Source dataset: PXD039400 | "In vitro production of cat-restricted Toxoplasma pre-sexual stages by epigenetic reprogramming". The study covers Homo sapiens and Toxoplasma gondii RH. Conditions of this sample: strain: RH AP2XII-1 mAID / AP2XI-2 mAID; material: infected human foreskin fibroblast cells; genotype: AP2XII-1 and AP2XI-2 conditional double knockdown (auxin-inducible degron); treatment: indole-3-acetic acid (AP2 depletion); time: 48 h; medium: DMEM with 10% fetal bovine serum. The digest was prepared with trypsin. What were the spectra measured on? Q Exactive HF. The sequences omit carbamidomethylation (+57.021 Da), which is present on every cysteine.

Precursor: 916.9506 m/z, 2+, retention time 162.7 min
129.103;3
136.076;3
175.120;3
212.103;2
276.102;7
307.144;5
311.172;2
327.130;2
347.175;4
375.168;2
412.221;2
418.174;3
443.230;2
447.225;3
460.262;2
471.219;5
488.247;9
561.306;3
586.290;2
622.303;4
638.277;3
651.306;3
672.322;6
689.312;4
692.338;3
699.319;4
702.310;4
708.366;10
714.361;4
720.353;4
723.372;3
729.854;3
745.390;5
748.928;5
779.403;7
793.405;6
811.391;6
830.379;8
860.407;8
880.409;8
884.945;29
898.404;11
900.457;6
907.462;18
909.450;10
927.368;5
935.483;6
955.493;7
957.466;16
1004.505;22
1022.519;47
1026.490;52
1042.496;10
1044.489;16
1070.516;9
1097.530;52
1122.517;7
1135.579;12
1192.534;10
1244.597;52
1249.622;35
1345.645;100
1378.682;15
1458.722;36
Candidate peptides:
- AGM[+15.9949]VLTFAPVGLTTECK + a sodium ion in place of a proton (+21.982 Da) (site open), 90%
Taxon: Toxoplasma gondii
Neutral mass: 1831.887 Da
What each peak is:
129.103	y1-18
212.103	b3-64
276.102	b3
307.144	y2
311.172	b4-64
347.175	a4
375.168	b4
460.262	a5
488.247	b5
779.403	y14(2+)
830.379	y7
884.945	prec-64(2+)
1026.490	y9
1097.530	y10
1244.597	y11
1345.645	y12
1458.722	y13